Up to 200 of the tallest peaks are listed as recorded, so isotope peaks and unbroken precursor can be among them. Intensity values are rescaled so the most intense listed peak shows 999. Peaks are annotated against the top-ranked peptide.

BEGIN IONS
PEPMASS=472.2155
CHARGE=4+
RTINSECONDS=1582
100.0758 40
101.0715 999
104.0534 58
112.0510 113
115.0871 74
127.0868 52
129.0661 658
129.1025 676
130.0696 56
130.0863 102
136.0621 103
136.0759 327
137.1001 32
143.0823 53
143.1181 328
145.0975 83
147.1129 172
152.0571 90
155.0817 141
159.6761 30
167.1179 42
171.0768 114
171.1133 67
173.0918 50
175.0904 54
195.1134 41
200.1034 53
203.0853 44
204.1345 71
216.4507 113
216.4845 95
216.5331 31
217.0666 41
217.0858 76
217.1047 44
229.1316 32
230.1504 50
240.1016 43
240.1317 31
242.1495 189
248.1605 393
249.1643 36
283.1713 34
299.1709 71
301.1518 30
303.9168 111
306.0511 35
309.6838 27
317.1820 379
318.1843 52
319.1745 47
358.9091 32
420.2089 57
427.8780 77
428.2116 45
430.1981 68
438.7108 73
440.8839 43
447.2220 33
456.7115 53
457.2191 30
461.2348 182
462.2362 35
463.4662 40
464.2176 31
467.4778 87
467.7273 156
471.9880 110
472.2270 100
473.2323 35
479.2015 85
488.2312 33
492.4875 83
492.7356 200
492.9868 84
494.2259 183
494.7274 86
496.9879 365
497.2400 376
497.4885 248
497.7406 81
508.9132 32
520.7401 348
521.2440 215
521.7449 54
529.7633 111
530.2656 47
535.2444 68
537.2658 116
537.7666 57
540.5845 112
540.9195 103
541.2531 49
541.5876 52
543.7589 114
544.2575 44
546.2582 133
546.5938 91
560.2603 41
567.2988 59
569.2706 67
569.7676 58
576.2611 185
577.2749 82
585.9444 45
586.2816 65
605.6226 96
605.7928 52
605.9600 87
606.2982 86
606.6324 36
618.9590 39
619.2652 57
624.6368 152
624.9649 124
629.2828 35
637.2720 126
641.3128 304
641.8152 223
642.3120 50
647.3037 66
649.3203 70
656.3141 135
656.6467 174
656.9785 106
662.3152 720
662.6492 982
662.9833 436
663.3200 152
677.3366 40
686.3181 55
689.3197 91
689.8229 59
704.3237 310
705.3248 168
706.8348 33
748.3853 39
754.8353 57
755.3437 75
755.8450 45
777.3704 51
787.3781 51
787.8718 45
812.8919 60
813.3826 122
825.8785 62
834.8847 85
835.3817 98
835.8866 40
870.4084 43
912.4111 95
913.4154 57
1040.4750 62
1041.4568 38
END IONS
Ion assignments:
ion	m/z
Q immonium	101.0715
Y immonium	136.0759
y4++	240.1016
y3+	319.1745
b8++	430.1981
y12+++	457.2191
y4+	479.2015
b9++	494.2259
b9++ isotope	494.7274
b10-NH3++	535.2444
b10++	543.7589
b10++ isotope	544.2575
y6-H2O+	619.2652
precursor+++	629.2828
y6+	637.2720
b13++	704.3237
Possible sequences:
- KGGC[+57.0215]NRGEQVYGTC[+57.0215]SGR (fairly confident, 90%)
Modifications: carbamidomethylation on C4 and carbamidomethylation on C14
Calculated monoisotopic mass: 1884.8319 Da
Precursor error: +0.5 ppm
Explained intensity: 14%
Backbone bonds with an ion: 7 of 16
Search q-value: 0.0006
Neutral mass: 1884.833 Da

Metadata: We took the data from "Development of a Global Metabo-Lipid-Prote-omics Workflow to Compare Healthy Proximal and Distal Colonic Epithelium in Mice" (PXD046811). organism=Mus musculus. Digestion enzyme: trypsin. Spectra were recorded on Q Exactive HF-X using HCD fragmentation.